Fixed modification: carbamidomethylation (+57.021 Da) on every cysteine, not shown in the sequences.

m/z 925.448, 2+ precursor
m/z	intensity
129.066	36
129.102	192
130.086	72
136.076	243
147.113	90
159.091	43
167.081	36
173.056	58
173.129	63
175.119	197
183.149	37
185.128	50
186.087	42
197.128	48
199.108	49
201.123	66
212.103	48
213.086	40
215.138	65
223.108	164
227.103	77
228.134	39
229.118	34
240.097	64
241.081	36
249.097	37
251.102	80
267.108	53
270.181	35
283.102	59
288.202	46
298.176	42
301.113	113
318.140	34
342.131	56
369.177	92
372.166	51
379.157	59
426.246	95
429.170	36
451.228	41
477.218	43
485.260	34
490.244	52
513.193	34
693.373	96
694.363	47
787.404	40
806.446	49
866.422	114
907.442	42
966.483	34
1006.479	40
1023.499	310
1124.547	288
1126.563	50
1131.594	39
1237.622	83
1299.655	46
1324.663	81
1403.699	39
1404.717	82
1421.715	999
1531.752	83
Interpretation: DGQQPSLTGCIGSFNIR, high, 99%
PTMs: only the fixed ones
Formula: C77H124N24O27S
Monoisotopic mass: 1848.8788 Da
Share of listed intensity explained: 54%
Bonds covered: 12 of 16
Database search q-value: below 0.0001
Neutral mass: 1848.881 Da
Residues whose order the peaks leave open: D1-G2, G12-N15
Matched peaks:
b2	173.056
internal SL-CO	173.129
y1	175.119
internal GQ	186.087
internal LT-H2O	197.128
internal SL	201.123
internal LT	215.138
internal NI	228.134
b3-H2O	283.102
y2	288.202
internal PSL	298.176
b3	301.113
b4	429.170
y6	693.373
y7	806.446
y8	966.483
y9-NH3	1006.479
y9	1023.499
y10	1124.547
y11	1237.622
y12	1324.663
y13-H2O	1403.699
y13	1421.715
y14-H2O	1531.752

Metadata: The sample originates from Schistosoma mansoni. The sample: material: male posterior third (back end); time: adult, 45 days after mouse infection; sex: male. Protease: trypsin.